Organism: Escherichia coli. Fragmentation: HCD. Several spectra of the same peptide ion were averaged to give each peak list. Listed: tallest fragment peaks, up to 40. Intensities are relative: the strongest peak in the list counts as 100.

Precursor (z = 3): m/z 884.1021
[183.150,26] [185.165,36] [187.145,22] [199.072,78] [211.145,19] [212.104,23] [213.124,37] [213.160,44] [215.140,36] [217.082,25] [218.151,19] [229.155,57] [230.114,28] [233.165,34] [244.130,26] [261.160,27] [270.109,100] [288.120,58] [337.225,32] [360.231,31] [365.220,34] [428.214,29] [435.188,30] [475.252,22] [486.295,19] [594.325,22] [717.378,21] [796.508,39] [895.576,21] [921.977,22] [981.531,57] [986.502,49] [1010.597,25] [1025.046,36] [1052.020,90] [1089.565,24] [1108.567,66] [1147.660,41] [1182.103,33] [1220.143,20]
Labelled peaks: 218.151 [y(2)+ +AK], 475.252 [y(4)+ +EQ], 717.378 [y(6)+ +EI], 921.977 [y(15)++], 986.502 [y(16)++ +E], 1052.020 [y(17)++ +M], 1108.567 [y(18)++ +L], 1182.103 [y(19)++ +F], 217.082 [b(2)+ +DT], 288.120 [b(3)+ +A], 435.188 [b(4)+ +F], 199.072 [b(2)-H2O+], 270.109 [b(3)-H2O+], 233.165 [int(FL-CO)], 261.160 [int(FL)]
Best match: DTAFLMEQLELREELDEIEQAK
Assignment confidence: 90%
Elemental formula: C114H184N28O42S | Backbone bonds with an ion: 9 of 21 | Protein match: Co-chaperone protein HscB (hscB, P0A6L9) | Protein positions: 88-109 | Stretches of unproven order: D1-T2, Q8-D16, E17-I18, E19-Q20, A21-K22